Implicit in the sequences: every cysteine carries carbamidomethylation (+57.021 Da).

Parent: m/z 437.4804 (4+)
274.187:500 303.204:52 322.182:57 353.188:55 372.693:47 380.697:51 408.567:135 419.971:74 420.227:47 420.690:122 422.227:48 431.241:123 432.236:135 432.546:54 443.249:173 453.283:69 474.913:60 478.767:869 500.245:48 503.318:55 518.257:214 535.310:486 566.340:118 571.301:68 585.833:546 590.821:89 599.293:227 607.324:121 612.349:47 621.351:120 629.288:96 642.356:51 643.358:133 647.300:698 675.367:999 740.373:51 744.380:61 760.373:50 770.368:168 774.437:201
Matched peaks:
- 474.91: y14^3+
- 599.29: b13^2+
- 607.32: b8
- 740.37: y15^2+
Candidate: APVGPGGAKDAFETSSKK
Match probability: 0.60
Other candidates: something unlisted 0.40
Likely interfering peptide: VVGDTVGVK, charge 2, m/z 437.26; its peaks: y3 303.20, y5 503.32, y7 675.37, y8 774.44

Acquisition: The sample analysed here came from Myxococcus xanthus DK 1622. Experimental condition: strain: DK1622 background; material: cells. For digestion, trypsin was used. Acquired on Orbitrap Exploris 480 with HCD.